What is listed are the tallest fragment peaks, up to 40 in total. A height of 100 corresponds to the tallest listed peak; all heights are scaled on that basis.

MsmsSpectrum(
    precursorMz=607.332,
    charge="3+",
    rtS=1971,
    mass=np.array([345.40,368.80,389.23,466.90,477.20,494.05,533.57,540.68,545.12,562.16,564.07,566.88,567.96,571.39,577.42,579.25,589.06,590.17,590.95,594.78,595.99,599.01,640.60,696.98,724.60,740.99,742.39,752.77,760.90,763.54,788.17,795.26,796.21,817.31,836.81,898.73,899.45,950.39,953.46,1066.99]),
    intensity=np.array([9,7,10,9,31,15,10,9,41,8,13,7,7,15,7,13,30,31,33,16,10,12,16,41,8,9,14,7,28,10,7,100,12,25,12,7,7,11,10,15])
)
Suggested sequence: GELQLVGATTLNEYRR
Chance of being right: 90%
Other candidates: none found
Modified residues: none
Explained intensity: 37%
Source protein: ATP-dependent Clp protease ATP-binding subunit ClpE (C8U37_10190, A0A2T5IR01)
Protein positions: 242-257
Protein's organism: Trichococcus patagoniensis
Precursor neutral mass: 1818.974 Da
Explained peaks: 494.05 [y_3+] | 562.16 [y_9++] | 590.95 [y_10++] | 640.60 [y_11++] | 696.98 [y_12++] | 760.90 [y_13++] | 817.31 [y_14++] | 545.12 [y_14+++] | 599.01 [b_12++] | 590.17 [b_12-H2O++]

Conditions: The sample was taken from Trichococcus patagoniensis. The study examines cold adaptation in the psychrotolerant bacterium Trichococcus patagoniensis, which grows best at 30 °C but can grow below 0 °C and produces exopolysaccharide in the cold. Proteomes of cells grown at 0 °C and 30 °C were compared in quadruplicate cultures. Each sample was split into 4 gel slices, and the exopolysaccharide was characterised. Sample conditions: strain: DSM 18806T; material: cells; treatment: growth at 30 °C; extract: French press lysate, in-gel tryptic digest; fraction: gel slice a. Enzyme: trypsin. Note that the data were acquired on LTQ Orbitrap with CID fragmentation. Expect fragment mass errors of up to 0.5 m/z.